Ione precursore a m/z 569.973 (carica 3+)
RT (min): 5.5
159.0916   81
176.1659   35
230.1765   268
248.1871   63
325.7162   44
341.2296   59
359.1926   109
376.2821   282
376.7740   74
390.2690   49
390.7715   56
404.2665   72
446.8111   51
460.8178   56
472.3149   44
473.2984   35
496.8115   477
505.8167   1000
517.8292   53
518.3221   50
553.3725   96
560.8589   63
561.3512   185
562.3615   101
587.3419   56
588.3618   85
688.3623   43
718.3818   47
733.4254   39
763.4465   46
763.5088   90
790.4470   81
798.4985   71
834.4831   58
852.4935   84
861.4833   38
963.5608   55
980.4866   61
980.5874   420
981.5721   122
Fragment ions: 159.0916 immonium W, 376.2821 y1, 562.3615 y2, 718.3818 b4, 733.4254 y4, 790.4470 y5, 861.4833 y6
Candidates:
  MNK(tmt)DEAGGNWK(tmt)	85%
Theoretical neutral mass: 1706.8816 Da | Explained intensity: 14% | Cleavages seen: 6 of 10 | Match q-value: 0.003 | Protein match: UPF0337 protein YjbJ (yjbJ, P68207) | Protein positions: 1-11 | Species: Escherichia coli | Precursor neutral mass: 1706.897 Da | Order not fixed by the main ion series: M1-D4, G8-N9

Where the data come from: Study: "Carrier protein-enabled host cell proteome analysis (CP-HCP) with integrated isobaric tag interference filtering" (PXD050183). This one is from Escherichia coli. Sample conditions: strain: DH5-alpha; material: cell lysate digest; medium: LB broth. The digest was prepared with trypsin. The fragmentation method was HCD, and the measurements were made on Orbitrap Fusion.